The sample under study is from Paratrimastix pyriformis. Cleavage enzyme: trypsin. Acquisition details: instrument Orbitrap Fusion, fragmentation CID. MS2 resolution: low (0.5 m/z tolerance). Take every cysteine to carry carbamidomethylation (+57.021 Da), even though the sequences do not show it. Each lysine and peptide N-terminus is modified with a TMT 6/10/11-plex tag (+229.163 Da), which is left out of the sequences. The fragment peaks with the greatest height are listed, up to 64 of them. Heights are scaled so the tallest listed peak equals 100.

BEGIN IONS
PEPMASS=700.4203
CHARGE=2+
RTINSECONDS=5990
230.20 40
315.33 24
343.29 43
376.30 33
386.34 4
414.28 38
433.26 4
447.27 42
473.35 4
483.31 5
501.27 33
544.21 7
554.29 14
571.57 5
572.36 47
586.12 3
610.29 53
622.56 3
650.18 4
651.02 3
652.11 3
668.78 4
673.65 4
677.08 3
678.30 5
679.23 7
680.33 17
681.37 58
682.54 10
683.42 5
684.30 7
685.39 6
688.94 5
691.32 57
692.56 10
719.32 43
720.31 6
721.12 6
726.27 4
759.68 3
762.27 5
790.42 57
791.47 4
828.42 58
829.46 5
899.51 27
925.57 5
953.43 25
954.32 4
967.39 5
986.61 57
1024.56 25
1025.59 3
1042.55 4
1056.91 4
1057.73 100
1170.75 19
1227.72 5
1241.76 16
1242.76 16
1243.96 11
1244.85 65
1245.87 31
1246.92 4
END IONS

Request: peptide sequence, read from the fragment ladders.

The precursor, m/z 700.4203 with charge state 2+, has neutral mass 1398.826 Da.

For the y series, read from the C-terminus and start from water plus a proton (19.018):
y1 376.30: +357.28 = K(+229.16)
y2 447.27: +70.97 = A
y3 610.29: +163.02 = Y
y4 681.37: +71.08 = A
y5 828.42: +147.05 = F
y6 899.51: +71.09 = A
y7 986.61: +87.10 = S
y8 1057.73: +71.12 = A
Final y -> MH+: 342.10 = L/I with the terminal +229.16

The b ladder begins at 1.007 (a proton) and is read from the N-terminus:
b1 343.29: +342.28 = L/I with the terminal +229.16
b2 414.28: +70.99 = A
b3 501.27: +86.99 = S
b4 572.36: +71.09 = A
b5 719.32: +146.96 = F
b6 790.42: +71.10 = A
b7 953.43: +163.01 = Y
b8 1024.56: +71.13 = A
Subtract the last b ion from the whole peptide (MH+, less water): 357.26 = K(+229.16)

The assignment is IASAFAYAK, and calculation gives its mass as 1398.828 Da. The mass differences alone cannot distinguish L from I.

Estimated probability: 0.99
Assigned peaks:
| m/z | ion |
|---|---|
| 315.33 | a1 |
| 343.29 | b1 |
| 376.30 | y1 |
| 386.34 | a2 |
| 414.28 | b2 |
| 447.27 | y2 |
| 473.35 | a3 |
| 483.31 | b3-H2O |
| 501.27 | b3 |
| 554.29 | b4-H2O |
| 572.36 | b4 |
| 610.29 | y3 |
| 681.37 | y4 |
| 682.54 | y4 M+1 |
| 691.32 | prec-H2O²⁺ |
| 719.32 | b5 |
| 720.31 | b5 M+1 |
| 790.42 | b6 |
| 791.47 | b6 M+1 |
| 828.42 | y5 |
| 829.46 | y5 M+1 |
| 899.51 | y6 |
| 925.57 | a7 |
| 953.43 | b7 |
| 954.32 | b7 M+1 |
| 986.61 | y7 |
| 1024.56 | b8 |
| 1025.59 | b8 M+1 |
| 1057.73 | y8 |